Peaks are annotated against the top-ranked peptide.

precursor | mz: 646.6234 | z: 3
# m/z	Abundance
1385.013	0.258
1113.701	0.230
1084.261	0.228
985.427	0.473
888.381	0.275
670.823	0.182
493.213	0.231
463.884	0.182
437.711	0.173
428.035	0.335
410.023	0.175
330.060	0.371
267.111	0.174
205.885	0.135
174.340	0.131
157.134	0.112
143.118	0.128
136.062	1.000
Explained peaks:
y8	888.38
y9	985.43
y9++	493.21
Possible sequences: {"LHEEEMALPGDDEPAER": 0.60}
Observed mass: 1936.848 Da

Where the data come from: Protein cleavage by trypsin.